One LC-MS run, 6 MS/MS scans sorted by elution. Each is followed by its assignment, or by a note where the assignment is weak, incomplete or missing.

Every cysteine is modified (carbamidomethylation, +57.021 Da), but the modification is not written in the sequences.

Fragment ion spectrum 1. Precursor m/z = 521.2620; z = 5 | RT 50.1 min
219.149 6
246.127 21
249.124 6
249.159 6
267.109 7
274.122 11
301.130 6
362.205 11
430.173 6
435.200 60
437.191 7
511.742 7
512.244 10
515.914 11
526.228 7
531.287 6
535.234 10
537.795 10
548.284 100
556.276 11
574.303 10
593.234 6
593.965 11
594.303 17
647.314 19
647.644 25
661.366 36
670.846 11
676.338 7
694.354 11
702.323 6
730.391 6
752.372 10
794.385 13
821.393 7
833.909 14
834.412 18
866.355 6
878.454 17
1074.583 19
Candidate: not identified
Some peaks fit a peptide that may have been co-isolated: RYDLLCLYYHEPVSSDKVSQK (5+, m/z 520.86): y3 362.205, b3 435.200, b4 548.284, b5 661.366, b6 821.393, y8 878.454, y10 1074.583

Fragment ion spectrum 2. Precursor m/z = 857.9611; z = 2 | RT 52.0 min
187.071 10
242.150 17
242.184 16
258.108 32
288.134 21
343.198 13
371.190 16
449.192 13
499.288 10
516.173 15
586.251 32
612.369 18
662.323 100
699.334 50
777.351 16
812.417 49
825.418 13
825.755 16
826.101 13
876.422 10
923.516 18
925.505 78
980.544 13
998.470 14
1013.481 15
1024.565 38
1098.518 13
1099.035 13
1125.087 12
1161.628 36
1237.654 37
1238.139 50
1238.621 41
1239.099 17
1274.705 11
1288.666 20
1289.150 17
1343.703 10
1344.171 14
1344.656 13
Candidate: unassigned
Some peaks fit a peptide that may have been co-isolated: LKGEALLQTPECEIKEEGKIHVLILHNCR (4+, m/z 857.71): b2 242.184, y3 449.192, b5 499.288, y4 586.251, b6 612.369, y5 699.334, y6 812.417, y7 925.505, y8 1024.565, y9 1161.628

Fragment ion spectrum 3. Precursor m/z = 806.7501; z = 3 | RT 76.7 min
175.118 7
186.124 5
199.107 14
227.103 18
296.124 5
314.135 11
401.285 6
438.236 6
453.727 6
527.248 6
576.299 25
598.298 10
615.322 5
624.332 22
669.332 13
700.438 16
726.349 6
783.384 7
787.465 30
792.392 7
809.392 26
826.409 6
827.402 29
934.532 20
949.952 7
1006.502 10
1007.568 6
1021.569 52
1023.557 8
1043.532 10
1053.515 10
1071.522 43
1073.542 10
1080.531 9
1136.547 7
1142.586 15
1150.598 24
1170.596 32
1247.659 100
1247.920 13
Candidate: unidentified

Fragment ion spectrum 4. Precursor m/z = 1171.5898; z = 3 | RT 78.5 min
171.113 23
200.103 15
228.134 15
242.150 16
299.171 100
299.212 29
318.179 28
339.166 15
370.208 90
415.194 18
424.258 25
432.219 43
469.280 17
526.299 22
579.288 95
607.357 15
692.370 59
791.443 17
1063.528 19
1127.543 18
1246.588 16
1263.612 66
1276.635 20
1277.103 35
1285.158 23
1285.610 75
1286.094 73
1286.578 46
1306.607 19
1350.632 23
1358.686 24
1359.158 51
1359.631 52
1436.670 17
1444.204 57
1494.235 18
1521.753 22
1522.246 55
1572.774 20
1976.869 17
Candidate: no confident match

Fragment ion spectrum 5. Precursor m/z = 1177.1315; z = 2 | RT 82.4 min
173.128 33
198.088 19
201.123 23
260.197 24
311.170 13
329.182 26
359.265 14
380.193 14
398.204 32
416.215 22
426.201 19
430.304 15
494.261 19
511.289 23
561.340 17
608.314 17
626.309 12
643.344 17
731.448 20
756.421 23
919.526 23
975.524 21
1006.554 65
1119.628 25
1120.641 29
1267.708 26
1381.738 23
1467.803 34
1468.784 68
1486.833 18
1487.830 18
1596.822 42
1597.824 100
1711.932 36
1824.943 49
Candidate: unassigned
Some peaks fit a peptide that may have been co-isolated: SLQSLNIESNFISSTGLMAVLK (2+, m/z 1176.63): b2 201.123, y2 260.197, b3 329.182, y3 359.265, b4 416.215, y4 430.304, y5 561.340, b6 643.344, y7 731.448, b7 756.421, y9 919.526, y10 1006.554, y15 1596.822

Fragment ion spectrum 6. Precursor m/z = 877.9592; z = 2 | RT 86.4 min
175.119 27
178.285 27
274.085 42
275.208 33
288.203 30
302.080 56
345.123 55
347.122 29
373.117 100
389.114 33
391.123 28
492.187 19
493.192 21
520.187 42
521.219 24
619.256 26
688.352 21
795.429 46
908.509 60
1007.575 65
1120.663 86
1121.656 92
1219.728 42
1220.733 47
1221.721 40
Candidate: unknown

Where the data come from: Derived from Mus musculus. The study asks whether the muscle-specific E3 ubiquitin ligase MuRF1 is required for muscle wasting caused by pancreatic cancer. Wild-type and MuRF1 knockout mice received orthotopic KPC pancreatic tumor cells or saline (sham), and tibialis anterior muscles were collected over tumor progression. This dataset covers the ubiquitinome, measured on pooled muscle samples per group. Digest: trypsin. Run on Orbitrap Fusion Lumos, fragmented with HCD.